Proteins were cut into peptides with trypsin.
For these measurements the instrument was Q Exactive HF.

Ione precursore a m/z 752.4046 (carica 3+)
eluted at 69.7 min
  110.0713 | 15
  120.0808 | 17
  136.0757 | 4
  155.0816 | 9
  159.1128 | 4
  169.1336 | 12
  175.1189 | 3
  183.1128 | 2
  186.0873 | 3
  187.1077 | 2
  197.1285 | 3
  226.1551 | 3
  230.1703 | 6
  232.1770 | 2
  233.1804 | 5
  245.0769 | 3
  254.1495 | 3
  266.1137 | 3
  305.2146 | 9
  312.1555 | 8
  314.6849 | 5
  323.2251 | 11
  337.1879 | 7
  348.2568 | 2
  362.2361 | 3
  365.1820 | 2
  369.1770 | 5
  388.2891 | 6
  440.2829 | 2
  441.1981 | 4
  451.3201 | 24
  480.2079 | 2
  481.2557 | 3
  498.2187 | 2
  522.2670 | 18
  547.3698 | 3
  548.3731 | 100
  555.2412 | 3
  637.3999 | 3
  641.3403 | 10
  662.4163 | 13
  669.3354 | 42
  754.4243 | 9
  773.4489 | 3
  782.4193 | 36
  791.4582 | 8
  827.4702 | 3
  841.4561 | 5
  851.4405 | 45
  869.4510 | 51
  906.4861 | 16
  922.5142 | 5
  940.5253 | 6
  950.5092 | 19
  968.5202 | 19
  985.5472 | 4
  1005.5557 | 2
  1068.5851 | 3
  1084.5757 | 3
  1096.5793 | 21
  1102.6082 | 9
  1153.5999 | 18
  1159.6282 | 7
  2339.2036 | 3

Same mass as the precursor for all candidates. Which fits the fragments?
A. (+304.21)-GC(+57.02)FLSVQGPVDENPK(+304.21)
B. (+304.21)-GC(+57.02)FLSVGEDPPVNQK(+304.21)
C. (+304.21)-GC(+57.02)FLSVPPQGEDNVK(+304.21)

A = (+304.21)-GC(+57.02)FLSVQGPVDENPK(+304.21). b and y ions matched: 16 for A, 7 for B and 7 for C.

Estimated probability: 99%
Identified fragments: 451.3201: y_1 | 548.3731: y_2 | 662.4163: y_3 | 791.4582: y_4 | 906.4861: y_5 | 1005.5557: y_6 | 1102.6082: y_7 | 1159.6282: y_8 | 362.2361: b_1 | 522.2670: b_2 | 669.3354: b_3 | 782.4193: b_4 | 869.4510: b_5 | 968.5202: b_6 | 1096.5793: b_7 | 1153.5999: b_8 | 773.4489: y_4-18 | 851.4405: b_5-18 | 950.5092: b_6-18 | 641.3403: a_3 | 754.4243: a_4 | 841.4561: a_5 | 940.5253: a_6 | 1068.5851: a_7 | 155.0816: int(GP) | 159.1128: int(SV-28) | 169.1336: int(PV-28) | 186.0873: int(QG) | 187.1077: int(SV) | 197.1285: int(PV) | 245.0769: int(DE) | 254.1495: int(GPV) | 312.1555: int(PVD) | 369.1770: int(GPVD) | 441.1981: int(PVDE) | 555.2412: int(PVDEN) | 120.0808: F immonium | 305.2146: whole tag